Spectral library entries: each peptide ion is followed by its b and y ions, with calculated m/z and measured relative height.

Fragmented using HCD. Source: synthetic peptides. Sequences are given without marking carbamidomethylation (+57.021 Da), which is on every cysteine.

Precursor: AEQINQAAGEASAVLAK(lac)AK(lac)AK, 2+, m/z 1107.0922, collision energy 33
```
{147.113, 7} = y1
{201.087, 36} = b2
{218.150, 15} = y2
{329.146, 100} = b3
{418.266, 40} = y3
{442.230, 16} = b4
{489.303, 57} = y4
{556.273, 10} = b5
{684.331, 14} = b6
{689.419, 45} = y5
{755.368, 13} = b7
{760.456, 42} = y6
{826.405, 5} = b8
{873.540, 44} = y7
{972.609, 23} = y8
{1012.469, 4} = b10
{1043.646, 12} = y9
{1130.678, 27} = y10
{1201.715, 31} = y11
{1330.758, 10} = y12
{1387.779, 54} = y13
{1458.816, 41} = y14
{1529.853, 27} = y15
{1657.912, 5} = y16
{1771.955, 10} = y17
```

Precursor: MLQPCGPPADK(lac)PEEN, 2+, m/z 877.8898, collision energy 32
```
{133.061, 13} = y1
{245.132, 12} = b2
{262.103, 12} = y2
{373.190, 20} = b3
{391.146, 3} = y3
{470.243, 1} = b4
{486.219, 2} = y8^2+
{488.199, 100} = y4
{563.257, 7} = y10^2+
{687.295, 4} = b6
{688.315, 14} = y5
{691.798, 1} = y12^2+
{803.342, 1} = y6
{971.432, 4} = y8
{1068.484, 10} = y9
{1125.506, 1} = y10
{1267.581, 2} = b11
```

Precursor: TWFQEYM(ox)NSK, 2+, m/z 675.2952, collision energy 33
```
{147.113, 18} = y1
{234.145, 6} = y2
{288.134, 100} = b2
{348.188, 36} = y3
{458.197, 10} = y7^2+
{495.223, 19} = y4
{658.286, 27} = y5
{787.329, 32} = y6
{915.388, 30} = y7
{1062.456, 71} = y8
```

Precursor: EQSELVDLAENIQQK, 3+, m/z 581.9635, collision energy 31
```
{147.113, 54} = y1
{258.108, 20} = b2
{258.661, 6} = y4^2+
{275.171, 32} = y2
{315.682, 4} = y5^2+
{345.140, 8} = b3
{380.203, 2} = y6^2+
{403.230, 37} = y3
{415.722, 3} = y7^2+
{472.264, 10} = y8^2+
{474.183, 31} = b4
{516.314, 27} = y4
{579.312, 2} = y10^2+
{587.267, 47} = b5
{630.357, 83} = y5
{686.336, 19} = b6
{700.375, 2} = y12^2+
{759.400, 100} = y6
{801.362, 60} = b7
{830.437, 87} = y7
{914.447, 4} = b8
{943.521, 8} = y8
{1058.548, 22} = y9
{1157.616, 2} = y10
{1270.700, 2} = y11
```

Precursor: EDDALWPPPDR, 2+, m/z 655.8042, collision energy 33
```
{175.119, 13} = y1
{245.077, 1} = b2
{290.146, 1} = y2
{291.156, 2} = y5^2+
{360.104, 8} = b3
{384.195, 1} = y6^2+
{387.199, 3} = y3
{431.141, 10} = b4
{484.251, 12} = y4
{544.225, 5} = b5
{581.304, 100} = y5
{730.304, 3} = b6
{767.383, 32} = y6
{827.357, 1} = b7
{880.468, 7} = y7
{951.505, 2} = y8
{1066.532, 2} = y9
```

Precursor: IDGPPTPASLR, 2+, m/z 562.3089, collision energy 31
```
{175.119, 22} = y1
{229.118, 16} = b2
{286.140, 12} = b3
{288.203, 5} = y2
{371.216, 15} = y7^2+
{375.235, 6} = y3
{419.743, 66} = y8^2+
{446.272, 2} = y4
{543.325, 45} = y5
{581.293, 2} = b6
{644.373, 14} = y6
{741.425, 100} = y7
{838.478, 7} = y8
{895.500, 28} = y9
{1010.527, 20} = y10
```

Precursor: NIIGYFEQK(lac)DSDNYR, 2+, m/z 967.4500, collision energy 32
```
{175.119, 16} = y1
{228.134, 100} = b2
{338.182, 8} = y2
{341.218, 21} = b3
{398.240, 14} = b4
{452.225, 19} = y3
{485.217, 2} = y7^2+
{549.247, 1} = y8^2+
{561.303, 3} = b5
{567.252, 6} = y4
{583.298, 1} = b9^2+
{654.284, 25} = y5
{684.328, 3} = b11^2+
{687.302, 1} = y10^2+
{708.372, 3} = b6
{769.311, 23} = y6
{797.344, 1} = y12^2+
{837.414, 1} = b7
{853.886, 2} = y13^2+
{880.394, 1} = b14^2+
{910.429, 1} = y14^2+
{965.473, 1} = b8
{969.427, 22} = y7
{1097.486, 17} = y8
{1165.589, 1} = b9
{1226.528, 22} = y9
{1373.597, 22} = y10
{1536.660, 13} = y11
{1593.682, 27} = y12
{1596.718, 1} = b13
{1706.766, 9} = y13
```

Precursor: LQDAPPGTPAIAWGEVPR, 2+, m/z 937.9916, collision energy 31
```
{175.119, 19} = y1
{242.150, 12} = b2
{272.172, 7} = y2
{357.177, 27} = b3
{371.240, 9} = y3
{428.214, 12} = b4
{500.283, 4} = y4
{525.267, 3} = b5
{548.301, 1} = y10^2+
{557.304, 7} = y5
{627.336, 9} = y12^2+
{675.862, 17} = y13^2+
{724.388, 100} = y14^2+
{743.383, 8} = y6
{780.389, 7} = b8
{814.421, 9} = y7
{817.420, 1} = y16^2+
{877.441, 2} = b9
{881.450, 1} = y17^2+
{927.505, 5} = y8
{998.542, 3} = y9
{1061.563, 1} = b11
{1095.595, 31} = y10
{1196.642, 3} = y11
{1253.664, 3} = y12
{1350.716, 21} = y13
{1447.769, 40} = y14
{1518.806, 1} = y15
{1633.833, 1} = y16
```

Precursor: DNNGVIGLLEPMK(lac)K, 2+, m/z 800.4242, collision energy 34
```
{147.113, 6} = y1
{230.077, 17} = b2
{344.120, 6} = b3
{347.229, 28} = y2
{401.142, 36} = b4
{478.269, 7} = y3
{500.210, 8} = b5
{575.322, 100} = y4
{704.365, 9} = y5
{817.449, 11} = y6
{930.533, 5} = y7
{987.554, 30} = y8
{1100.638, 34} = y9
{1199.707, 2} = y10
{1256.728, 4} = y11
```

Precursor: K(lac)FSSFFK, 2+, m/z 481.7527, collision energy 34
```
{147.113, 55} = y1
{294.181, 80} = y2
{348.192, 26} = b2
{435.224, 18} = b3
{441.250, 20} = y3
{528.282, 21} = y4
{615.314, 100} = y5
{762.382, 77} = y6
```

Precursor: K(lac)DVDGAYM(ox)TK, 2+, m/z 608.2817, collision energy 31
```
{147.113, 49} = y1
{248.160, 17} = y2
{316.150, 100} = b2
{395.196, 24} = y3
{411.187, 1} = b7^2+
{415.219, 28} = b3
{530.246, 14} = b4
{558.259, 17} = y4
{629.296, 17} = y5
{658.304, 4} = b6
{686.318, 31} = y6
{801.345, 45} = y7
{821.368, 9} = b7
{900.413, 40} = y8
{1015.440, 34} = y9
```

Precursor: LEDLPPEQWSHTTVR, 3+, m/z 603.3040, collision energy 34
```
{175.119, 16} = y1
{243.134, 18} = b2
{274.187, 2} = y2
{358.161, 34} = b3
{375.235, 3} = y3
{476.283, 3} = y4
{507.759, 3} = y8^2+
{572.281, 3} = y9^2+
{613.342, 3} = y5
{620.807, 21} = y10^2+
{669.333, 100} = y11^2+
{700.374, 10} = y6
{725.875, 2} = y12^2+
{817.396, 3} = b14^2+
{886.453, 8} = y7
{1014.512, 8} = y8
{1143.554, 5} = y9
{1240.607, 17} = y10
{1337.660, 4} = y11
```

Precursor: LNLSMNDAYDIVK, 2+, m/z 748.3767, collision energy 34
```
{147.113, 84} = y1
{228.134, 100} = b2
{246.181, 17} = y2
{341.218, 24} = b3
{359.265, 21} = y3
{412.213, 25} = y7^2+
{474.292, 36} = y4
{708.393, 18} = y6
{823.420, 27} = y7
{937.463, 34} = y8
{1068.503, 35} = y9
{1155.535, 54} = y10
{1268.619, 25} = y11
```